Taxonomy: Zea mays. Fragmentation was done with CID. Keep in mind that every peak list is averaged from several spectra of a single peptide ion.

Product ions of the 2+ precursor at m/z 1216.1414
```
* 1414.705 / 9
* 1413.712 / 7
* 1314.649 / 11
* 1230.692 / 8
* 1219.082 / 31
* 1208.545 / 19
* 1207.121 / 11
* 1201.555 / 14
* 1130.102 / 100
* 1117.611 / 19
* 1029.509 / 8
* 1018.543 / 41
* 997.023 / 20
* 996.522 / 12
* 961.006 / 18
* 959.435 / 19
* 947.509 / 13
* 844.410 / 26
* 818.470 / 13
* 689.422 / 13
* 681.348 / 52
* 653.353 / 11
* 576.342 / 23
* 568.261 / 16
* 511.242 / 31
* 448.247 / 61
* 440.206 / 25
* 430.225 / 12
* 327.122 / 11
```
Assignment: GDPGIAGLYDELLVAEELKPFGK
Confidence in the match: 0.99
Could also be: nothing close
Formula: C112H175N25O35
Monoisotopic mass: 2430.2682 Da
Cleavages seen: 16 of 22
Source protein: Phosphoenolpyruvate carboxylase 1 (PEP1, P04711)
Residues the ladder does not order: G1-D2, P3-G4, E11-L12, P20-K23
Fragment matches: y21(2+) at 1130.102, y4 at 448.247, b8 at 681.348, y9 at 1018.543, b6 at 511.242, b9 at 844.410, b5 at 440.206, y5 at 576.342, y18(2+)+i at 997.023, y10 at 1117.611, b10 at 959.435, y17(2+) at 961.006, b7 at 568.261, b12 at 1201.555, y6 at 689.422, y7 at 818.470, y8 at 947.509, y18(2+) at 996.522, a8 at 653.353, b13 at 1314.649, prec-18(2+) at 1207.121, b4 at 327.122, b14+i at 1414.705, y11 at 1230.692, b14 at 1413.712